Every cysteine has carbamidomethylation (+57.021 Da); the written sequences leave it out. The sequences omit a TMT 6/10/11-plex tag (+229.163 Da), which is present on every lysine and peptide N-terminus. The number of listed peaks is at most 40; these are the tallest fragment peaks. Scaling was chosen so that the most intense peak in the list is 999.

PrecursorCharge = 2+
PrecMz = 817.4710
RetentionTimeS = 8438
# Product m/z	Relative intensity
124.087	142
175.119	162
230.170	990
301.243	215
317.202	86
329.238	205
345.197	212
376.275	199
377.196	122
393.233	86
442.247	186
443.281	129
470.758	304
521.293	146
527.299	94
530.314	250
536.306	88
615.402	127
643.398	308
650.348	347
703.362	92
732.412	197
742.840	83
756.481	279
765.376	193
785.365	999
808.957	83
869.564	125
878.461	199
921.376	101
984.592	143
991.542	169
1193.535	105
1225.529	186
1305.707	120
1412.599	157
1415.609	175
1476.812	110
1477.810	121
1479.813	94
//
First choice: VNSIIIDNCK
Reliability: 99%
Other candidates: n/a
PTMs: only the fixed ones
Molecular formula: C65[13C]8H126N16[15N]2O21S
Precursor error: -0.0 ppm
Bond coverage: 9 of 9
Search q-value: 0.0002
Protein: Adenylyl cyclase-associated protein 2 (CAP2, P40123)
Protein positions: 370-379
Taxon: Homo sapiens
Precursor neutral mass: 1632.927 Da
Order taken from the database: none
Ion assignments: 230.170 = tag ion, 650.348 = y3, 643.398 = b4, 756.481 = b5, 530.314 = b3, 301.243 = a1, 329.238 = b1, 376.275 = y1, 878.461 = y5, 765.376 = y4, 991.542 = y6, 984.592 = b7, 443.281 = b2, 615.402 = a4, 869.564 = b6, 1305.707 = y9, 536.306 = y2, 808.957 = prec-NH3++

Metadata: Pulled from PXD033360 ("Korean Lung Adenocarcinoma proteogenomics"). Species sampled: Homo sapiens. Conditions of this sample: material: lung tissue; clinical group: never-smoker lung adenocarcinoma without EGFR or ALK alteration; extract: tryptic peptides, high-pH reversed-phase fraction, global proteome; fraction: 9. Cleavage enzyme: trypsin. These are HCD spectra acquired on Q Exactive.